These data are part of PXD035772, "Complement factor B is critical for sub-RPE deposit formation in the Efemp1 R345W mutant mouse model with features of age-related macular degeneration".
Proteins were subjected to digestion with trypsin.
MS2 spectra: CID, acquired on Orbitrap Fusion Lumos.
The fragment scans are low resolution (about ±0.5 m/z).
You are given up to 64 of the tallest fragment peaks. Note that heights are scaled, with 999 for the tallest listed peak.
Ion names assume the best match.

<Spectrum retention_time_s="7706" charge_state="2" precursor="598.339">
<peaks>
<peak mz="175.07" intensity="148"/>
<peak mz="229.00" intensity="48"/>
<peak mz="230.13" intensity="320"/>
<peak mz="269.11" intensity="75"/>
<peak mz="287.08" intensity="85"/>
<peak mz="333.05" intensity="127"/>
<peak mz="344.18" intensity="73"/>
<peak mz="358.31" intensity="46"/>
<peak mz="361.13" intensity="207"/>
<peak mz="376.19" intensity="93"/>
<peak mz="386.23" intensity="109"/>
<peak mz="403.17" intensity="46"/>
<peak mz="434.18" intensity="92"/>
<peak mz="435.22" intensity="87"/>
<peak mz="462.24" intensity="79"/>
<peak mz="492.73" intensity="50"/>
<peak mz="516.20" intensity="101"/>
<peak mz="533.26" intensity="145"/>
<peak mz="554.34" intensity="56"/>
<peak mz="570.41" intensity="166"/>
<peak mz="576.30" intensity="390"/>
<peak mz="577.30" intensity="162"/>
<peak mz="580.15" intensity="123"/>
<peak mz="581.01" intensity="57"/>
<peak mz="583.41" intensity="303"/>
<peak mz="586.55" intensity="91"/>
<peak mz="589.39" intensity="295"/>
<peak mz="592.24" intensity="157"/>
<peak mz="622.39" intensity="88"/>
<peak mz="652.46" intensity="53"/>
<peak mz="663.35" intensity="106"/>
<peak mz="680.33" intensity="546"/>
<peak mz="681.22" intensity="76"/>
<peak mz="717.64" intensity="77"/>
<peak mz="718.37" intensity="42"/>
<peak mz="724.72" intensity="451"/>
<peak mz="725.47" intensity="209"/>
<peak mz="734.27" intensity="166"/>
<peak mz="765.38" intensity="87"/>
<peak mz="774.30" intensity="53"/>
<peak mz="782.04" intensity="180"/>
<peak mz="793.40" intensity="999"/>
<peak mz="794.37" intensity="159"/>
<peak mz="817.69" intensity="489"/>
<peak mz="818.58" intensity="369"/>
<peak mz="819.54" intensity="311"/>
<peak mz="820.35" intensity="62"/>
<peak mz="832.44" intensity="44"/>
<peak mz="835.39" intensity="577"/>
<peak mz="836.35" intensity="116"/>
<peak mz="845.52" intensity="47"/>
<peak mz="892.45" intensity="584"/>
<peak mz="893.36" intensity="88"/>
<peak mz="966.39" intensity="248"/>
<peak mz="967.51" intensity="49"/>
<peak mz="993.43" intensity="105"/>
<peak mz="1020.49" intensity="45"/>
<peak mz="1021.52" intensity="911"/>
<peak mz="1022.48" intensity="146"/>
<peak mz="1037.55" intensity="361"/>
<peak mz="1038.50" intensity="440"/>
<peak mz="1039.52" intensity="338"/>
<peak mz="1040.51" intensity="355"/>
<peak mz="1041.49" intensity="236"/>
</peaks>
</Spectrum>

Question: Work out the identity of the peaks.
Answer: y1 175.07, y3 403.17, y4 516.20, y5 663.35, y6 734.27, y7 835.39, b1 361.13, b2 462.24, b3 533.26, b4 680.33, b5 793.40, b6 892.45, b7 1021.52, y2-NH3 287.08, y3-NH3 386.23, a1 333.05, a2 434.18, a5 765.38, precursor-H2O^2 589.39, b4 M+1 681.22, b5 M+1 794.37, y7 M+1 836.35, b6 M+1 893.36, b7 M+1 1022.48

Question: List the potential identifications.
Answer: (tmt)-MTAFIVER
Match probability: 99%

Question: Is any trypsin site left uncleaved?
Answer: Zero.

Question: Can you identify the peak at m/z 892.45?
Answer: It is b6 at m/z 892.45: the first 6 residues (MTAFIV), charge 1+.

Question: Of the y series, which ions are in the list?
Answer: y1, y3, y4, y5, y6 and y7.